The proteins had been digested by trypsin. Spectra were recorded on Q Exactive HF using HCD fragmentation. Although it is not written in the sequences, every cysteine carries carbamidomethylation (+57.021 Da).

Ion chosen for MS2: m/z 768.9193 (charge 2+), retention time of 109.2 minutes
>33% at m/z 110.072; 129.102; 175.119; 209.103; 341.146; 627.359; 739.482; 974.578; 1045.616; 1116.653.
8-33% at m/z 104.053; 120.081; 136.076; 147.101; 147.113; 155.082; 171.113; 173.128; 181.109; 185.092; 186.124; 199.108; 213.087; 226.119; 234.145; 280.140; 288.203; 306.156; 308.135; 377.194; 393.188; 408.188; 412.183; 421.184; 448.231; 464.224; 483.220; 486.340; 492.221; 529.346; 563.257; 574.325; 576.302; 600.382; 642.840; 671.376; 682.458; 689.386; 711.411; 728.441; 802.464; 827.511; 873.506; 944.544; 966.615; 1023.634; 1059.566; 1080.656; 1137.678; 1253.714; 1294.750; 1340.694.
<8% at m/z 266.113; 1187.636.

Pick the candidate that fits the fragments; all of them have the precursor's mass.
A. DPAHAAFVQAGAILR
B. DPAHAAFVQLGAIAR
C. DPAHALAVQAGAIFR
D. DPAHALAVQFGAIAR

It's A: DPAHAAFVQAGAILR. Per candidate, the matched b and y ions number 16 for A, 14 for B, 9 for C and 9 for D.

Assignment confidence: 99%
Labelled peaks:
175.119	y1
288.203	y2
529.346	y5
600.382	y6
728.441	y7
827.511	y8
974.578	y9
1045.616	y10
1116.653	y11
1253.714	y12
627.359	y12++
711.411	y14++
213.087	b2
421.184	b4
492.221	b5
563.257	b6
266.113	b3-H2O
185.092	a2
393.188	a4
464.224	a5
181.109	internal AH-CO
209.103	internal AH
280.140	internal AHA
306.156	internal PAH
377.194	internal PAHA
448.231	internal PAHAA
110.072	imm. H
120.081	imm. F